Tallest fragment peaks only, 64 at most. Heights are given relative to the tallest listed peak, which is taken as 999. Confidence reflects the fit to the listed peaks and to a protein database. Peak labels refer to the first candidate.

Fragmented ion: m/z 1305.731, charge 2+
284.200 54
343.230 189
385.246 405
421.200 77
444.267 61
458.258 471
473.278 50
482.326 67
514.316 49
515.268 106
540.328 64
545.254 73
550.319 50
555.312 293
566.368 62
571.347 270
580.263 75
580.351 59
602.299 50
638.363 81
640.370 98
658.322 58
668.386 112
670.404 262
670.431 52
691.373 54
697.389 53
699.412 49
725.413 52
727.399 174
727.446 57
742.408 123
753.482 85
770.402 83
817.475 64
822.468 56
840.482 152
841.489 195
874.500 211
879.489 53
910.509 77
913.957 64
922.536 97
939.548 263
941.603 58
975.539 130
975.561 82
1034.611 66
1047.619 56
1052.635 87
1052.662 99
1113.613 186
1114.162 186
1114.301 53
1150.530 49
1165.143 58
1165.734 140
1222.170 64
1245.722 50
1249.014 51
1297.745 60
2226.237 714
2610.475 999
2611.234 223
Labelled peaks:
y3 +PVK	343.230
y4 +D	458.258
y5 +I	571.347
y6 +V	670.404
y7 +F	817.475
y8 +G	874.500
y9 +T	975.561
y22	2226.237
y22++	1113.613
b3 +GLL	284.200
b4 +T	385.246
b7 +PGT	640.370
b8 +S	727.399
b9 +L	840.482
b10 +V	939.548
b11 +L	1052.635
b12 +L	1165.734
b9-H2O	822.468
b11-H2O	1034.611
precursor	2610.475
int(PGTSLV)	555.312
Proposed peptide: GLLTPGTSLVLLEAQAATGFVIDPVK (99%)
Formula: C120H200N28O36 | Intensity explained: 61% | Bond coverage: 15 of 25 | Residues the ladder does not order: G1-L3, P5-T7, E13-A17, P24-K26

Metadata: The study characterises the host–parasite interface between Ligula intestinalis plerocercoids and their fish host, the common bream. Proteomes of tegumental washes from the parasite surface and of body cavity washes from infected and uninfected bream were compared, with each sample run in duplicate. The protease here was trypsin. Recorded on timsTOF Pro.